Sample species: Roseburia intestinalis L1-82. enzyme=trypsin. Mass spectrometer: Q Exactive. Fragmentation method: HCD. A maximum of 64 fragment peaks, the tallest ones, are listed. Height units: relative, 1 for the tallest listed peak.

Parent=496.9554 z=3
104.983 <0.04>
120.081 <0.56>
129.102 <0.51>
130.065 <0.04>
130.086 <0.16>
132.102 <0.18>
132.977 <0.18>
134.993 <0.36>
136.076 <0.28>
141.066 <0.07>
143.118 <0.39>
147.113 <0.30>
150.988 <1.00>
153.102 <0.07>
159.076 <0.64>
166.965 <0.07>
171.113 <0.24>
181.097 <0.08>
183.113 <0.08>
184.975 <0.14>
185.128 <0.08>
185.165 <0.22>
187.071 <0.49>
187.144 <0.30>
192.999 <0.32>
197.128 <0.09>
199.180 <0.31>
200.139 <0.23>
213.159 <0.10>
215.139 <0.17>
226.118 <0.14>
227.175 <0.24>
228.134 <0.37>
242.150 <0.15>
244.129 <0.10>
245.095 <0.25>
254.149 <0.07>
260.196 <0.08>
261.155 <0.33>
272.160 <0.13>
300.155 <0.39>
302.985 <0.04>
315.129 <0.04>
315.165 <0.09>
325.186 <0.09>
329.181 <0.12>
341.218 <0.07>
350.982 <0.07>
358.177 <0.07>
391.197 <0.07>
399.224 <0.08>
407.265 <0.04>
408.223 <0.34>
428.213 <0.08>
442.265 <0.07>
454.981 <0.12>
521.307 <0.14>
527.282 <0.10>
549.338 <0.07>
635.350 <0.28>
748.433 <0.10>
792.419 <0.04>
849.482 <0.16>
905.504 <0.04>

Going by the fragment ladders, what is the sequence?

Given a precursor m/z of 496.9554 and a charge of 3+, the neutral mass equals 1487.844 Da.

y ions, from the C-terminus, starting at water plus a proton (19.018):
y1 147.113: +128.095 = K
y2 261.155: +114.042 = N
y3 408.223: +147.068 = F
y4 521.307: +113.084 = L/I
y5 635.350: +114.043 = N
y6 748.433: +113.083 = L/I
y7 849.482: +101.049 = T
Final y -> MH+: 639.37 = a gap (residues unknown)

Beginning at a proton (1.007), read the b ions from the N-terminus:
b 187.071: +186.064 = perhaps W, or A + D, or E + G (order unknown)
b 300.155: +113.084 = L/I
b 399.224: +99.069 = V
b 527.282: +128.058 = perhaps Q, or A + G (order unknown)

From b 527.282, y 849.482 and the neutral mass: 113.09 = L/I

What the steps support is (186.064 Da)LV(128.058 Da)LTLNLFNK; they leave the rest open. Leu and Ile weigh the same, so both are written L.

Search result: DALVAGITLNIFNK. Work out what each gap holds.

The gap of 186.064 is DA, calculated 186.064.
The gap of 128.058 is AG, calculated 128.059.
Whole peptide: calculated 1487.835 Da, measured 1487.844.

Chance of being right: 99%
Interpreted peaks:
120.081  F immonium
129.102  y1-H2O
130.086  y1-NH3
147.113  y1
159.076  a2
187.071  b2
228.134  int VAG
242.150  int AGI
244.129  y2-NH3
261.155  y2
272.160  a3
300.155  b3
329.181  int TLN
341.218  int LNI
391.197  y3-NH3
399.224  b4
408.223  y3
442.265  int ITLN
521.307  y4
527.282  b6
635.350  y5
748.433  y6
849.482  y7